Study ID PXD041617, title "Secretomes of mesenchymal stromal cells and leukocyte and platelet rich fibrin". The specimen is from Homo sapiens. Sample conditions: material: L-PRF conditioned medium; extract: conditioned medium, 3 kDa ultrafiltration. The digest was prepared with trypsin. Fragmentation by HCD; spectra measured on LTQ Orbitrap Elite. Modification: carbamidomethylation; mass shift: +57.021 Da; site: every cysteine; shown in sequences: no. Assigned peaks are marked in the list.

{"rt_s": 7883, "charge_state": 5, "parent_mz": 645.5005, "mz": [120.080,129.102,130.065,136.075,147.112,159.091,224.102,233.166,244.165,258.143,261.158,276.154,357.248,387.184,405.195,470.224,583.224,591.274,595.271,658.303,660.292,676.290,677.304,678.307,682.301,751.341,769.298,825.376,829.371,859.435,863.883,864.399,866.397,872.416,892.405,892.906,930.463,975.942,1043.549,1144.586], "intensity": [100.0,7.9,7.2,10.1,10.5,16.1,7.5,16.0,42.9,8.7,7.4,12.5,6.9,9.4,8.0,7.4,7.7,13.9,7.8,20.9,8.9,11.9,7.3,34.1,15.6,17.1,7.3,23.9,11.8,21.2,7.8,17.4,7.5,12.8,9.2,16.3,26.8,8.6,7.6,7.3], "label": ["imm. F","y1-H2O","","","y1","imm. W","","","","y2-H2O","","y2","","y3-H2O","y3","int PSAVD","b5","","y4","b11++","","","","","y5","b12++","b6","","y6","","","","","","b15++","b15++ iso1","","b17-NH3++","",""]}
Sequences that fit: {"DGWHSWPIAHQWPQGPSAVDAAFSW[+3.9949]EEK": "25%"}